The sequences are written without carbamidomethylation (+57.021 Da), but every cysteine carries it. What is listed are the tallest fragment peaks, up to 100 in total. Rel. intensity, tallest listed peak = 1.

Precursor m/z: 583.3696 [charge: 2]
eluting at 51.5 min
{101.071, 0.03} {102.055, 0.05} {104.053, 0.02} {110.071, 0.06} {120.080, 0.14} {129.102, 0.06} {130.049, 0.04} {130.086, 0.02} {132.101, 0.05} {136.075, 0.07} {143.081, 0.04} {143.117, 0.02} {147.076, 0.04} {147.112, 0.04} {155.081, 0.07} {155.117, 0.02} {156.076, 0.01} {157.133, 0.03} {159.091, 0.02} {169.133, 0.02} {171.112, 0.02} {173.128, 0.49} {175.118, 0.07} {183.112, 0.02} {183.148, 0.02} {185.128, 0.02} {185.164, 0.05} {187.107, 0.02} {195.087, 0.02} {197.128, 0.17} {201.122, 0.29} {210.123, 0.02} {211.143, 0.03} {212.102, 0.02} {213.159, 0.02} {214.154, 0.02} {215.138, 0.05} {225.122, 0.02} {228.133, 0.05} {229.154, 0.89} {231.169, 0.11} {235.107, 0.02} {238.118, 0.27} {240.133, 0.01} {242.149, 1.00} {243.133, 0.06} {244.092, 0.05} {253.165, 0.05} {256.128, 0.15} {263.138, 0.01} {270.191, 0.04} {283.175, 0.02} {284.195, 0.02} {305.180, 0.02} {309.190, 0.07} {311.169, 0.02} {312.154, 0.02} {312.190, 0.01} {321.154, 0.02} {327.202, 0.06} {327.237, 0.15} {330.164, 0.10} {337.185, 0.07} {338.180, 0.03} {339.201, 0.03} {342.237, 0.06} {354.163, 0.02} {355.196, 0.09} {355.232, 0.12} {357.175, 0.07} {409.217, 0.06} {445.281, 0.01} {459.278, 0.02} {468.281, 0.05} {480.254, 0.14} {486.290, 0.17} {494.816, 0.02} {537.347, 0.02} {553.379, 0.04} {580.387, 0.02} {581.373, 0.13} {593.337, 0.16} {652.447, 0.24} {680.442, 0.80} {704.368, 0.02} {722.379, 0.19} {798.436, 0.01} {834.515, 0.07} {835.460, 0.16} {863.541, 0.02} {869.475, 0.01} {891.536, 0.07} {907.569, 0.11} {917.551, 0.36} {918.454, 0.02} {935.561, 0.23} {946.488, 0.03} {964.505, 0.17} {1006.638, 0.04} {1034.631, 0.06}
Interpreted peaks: 132.101 y(1), 231.169 y(2), 486.290 y(5), 270.191 b(2), 581.373 b(5), 680.442 b(6), 834.515 b(8), 935.561 b(9), 468.281 b(9)++, 1034.631 b(10), 213.159 y(2)-H2O, 253.165 b(2)-NH3, 917.551 b(9)-H2O, 459.278 b(9)-H2O++, 553.379 a(5), 652.447 a(6), 907.569 a(9), 1006.638 a(10), 238.118 internal PGT-H2O, 256.128 internal PGT, 312.190 internal PTI, 355.196 internal VPGT
Leading candidate: LRPTIVPGTVL
Estimated confidence: high
Formula: C54H96N14O14
Mass error: +1.4 ppm
Cleavages seen: 6 of 10
Source protein: Large ribosomal subunit protein eL6 (LOC116291922, A0A6P8HF32)
Neutral mass: 1164.725 Da
Termini: one end was not made by the enzyme

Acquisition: The sample derives from Actinia fragacea. Peptides were produced with trypsin as the protease. Instrument: Q Exactive HF.